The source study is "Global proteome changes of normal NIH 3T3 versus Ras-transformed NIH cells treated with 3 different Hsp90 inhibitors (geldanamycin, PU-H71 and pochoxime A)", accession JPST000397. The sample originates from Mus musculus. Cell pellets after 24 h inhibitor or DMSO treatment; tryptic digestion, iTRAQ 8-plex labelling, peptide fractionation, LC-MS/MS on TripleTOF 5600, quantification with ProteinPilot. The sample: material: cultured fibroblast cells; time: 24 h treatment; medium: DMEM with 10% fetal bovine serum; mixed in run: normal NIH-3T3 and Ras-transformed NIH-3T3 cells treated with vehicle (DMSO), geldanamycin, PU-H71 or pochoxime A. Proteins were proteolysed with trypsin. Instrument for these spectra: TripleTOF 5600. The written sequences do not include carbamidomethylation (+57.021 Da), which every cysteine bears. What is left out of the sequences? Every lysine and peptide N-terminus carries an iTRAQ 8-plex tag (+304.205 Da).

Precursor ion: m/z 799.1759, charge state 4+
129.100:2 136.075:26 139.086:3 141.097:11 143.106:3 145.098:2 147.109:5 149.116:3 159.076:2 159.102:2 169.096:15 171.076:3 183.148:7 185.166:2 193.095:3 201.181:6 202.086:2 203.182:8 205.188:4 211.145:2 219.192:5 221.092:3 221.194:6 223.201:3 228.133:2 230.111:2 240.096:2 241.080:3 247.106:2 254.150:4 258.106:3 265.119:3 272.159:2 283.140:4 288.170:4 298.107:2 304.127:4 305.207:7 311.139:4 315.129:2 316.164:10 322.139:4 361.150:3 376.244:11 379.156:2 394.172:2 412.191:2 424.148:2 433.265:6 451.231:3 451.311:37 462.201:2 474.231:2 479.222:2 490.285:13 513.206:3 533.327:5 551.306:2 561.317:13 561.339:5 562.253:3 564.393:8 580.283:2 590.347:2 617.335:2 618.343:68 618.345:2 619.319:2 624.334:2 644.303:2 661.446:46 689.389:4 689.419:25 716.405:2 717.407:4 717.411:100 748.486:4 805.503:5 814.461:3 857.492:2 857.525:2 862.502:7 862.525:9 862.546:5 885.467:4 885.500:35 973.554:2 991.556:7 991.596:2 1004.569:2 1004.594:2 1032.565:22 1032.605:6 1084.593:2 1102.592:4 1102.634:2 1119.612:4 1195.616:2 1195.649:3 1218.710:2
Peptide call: AGGAGVPAFYTSTGYGTLVQEGGSPIK - 0.99
Modifications: only the fixed ones; Calculated mass: 3192.6917 Da; Mass error: -5.4 ppm; Explained intensity: 62%; Bonds covered: 18 of 26; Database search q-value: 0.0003; Protein match: Succinyl-CoA:3-ketoacid coenzyme A transferase 1, mitochondrial (Oxct1, Q9D0K2); Protein positions: 147-173; Protein's organism: Mus musculus; Precursor neutral mass: 3192.674 Da; Residues the ladder does not order: T11-V19
Marked peaks:
- y1, 451.311
- y2, 564.393
- y3, 661.446
- y4, 748.486
- y5, 805.503
- y6, 862.525
- y7, 991.556
- y8, 1119.612
- b1, 376.244
- b2, 433.265
- b3, 490.285
- b4, 561.317
- b5, 618.345
- b6, 717.411
- b7, 814.461
- b8, 885.500
- b9, 1032.565
- b10, 1195.649
- y7-H2O, 973.554
- y8-NH3, 1102.592
- y8-H2O(2+), 551.306
- a4, 533.327
- a5, 590.347
- a6, 689.419
- a9, 1004.569
- internal TG, 159.076
- internal PA, 169.096
- internal VQ, 228.133
- internal QE-CO, 230.111
- internal QE-H2O, 240.096
- internal QE, 258.106
- internal GTL, 272.159
- internal PAF, 316.164
- internal TGYG, 379.156
- internal PAFY, 479.222
- imm(Y), 136.075
- whole tag, 305.207